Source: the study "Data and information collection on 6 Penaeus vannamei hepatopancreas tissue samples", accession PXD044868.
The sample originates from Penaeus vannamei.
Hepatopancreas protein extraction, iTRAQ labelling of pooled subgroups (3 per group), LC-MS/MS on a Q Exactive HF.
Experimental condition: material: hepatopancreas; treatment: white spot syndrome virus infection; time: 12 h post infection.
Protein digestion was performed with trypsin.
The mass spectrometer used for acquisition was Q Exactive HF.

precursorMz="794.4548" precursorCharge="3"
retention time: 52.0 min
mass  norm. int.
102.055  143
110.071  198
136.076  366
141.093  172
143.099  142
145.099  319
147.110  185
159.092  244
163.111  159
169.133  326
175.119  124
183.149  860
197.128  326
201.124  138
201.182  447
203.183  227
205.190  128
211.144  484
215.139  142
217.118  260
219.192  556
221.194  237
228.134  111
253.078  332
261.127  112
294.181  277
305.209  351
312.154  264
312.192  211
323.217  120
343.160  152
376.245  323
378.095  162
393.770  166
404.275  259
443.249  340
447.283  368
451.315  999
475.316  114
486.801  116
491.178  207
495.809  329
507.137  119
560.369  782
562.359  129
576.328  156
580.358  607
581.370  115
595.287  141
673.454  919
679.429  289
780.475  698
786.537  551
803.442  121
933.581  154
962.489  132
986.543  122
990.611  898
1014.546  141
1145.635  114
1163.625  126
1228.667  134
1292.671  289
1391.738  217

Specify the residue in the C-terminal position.
Lysine, i.e. K.

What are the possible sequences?
1. [+304.2054]-AALILM[+15.9949]DDEVPITVEK[+304.2054] (secure)

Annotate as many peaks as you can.
m/z 102.055: E immonium
m/z 169.133: internal VP-CO
m/z 183.149: internal PI-CO
m/z 197.128: internal VP
m/z 201.124: internal TV
m/z 211.144: internal PI
m/z 215.139: internal IT
m/z 261.127: internal LM[+15.9949]
m/z 294.181: internal PIT-H2O
m/z 312.192: internal PIT
m/z 376.245: b1
m/z 378.095: internal M[+15.9949]DD
m/z 443.249: internal ITVE
m/z 447.283: b2
m/z 451.315: y1
m/z 486.801: y6-H2O++
m/z 491.178: internal LM[+15.9949]DD
m/z 495.809: y6++
m/z 507.137: internal M[+15.9949]DDE
m/z 560.369: b3
m/z 580.358: y2
m/z 673.454: b4
m/z 679.429: y3
m/z 780.475: y4
m/z 786.537: b5
m/z 933.581: b6
m/z 990.611: y6
m/z 1163.625: b8
m/z 1228.667: b9-CH4SO
m/z 1292.671: b9
m/z 1391.738: b10

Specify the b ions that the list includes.
b1, b2, b3, b4, b5, b6, b8, b9 and b10.

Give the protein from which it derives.
Large ribosomal subunit protein P1 (C7M84_013209, A0A423SWS8), residues 12 to 27.

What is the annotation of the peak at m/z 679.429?
The ion observed at m/z 679.429 is y3. It represents the last 3 residues (VEK), charge 1+.

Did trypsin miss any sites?
The peptide contains none.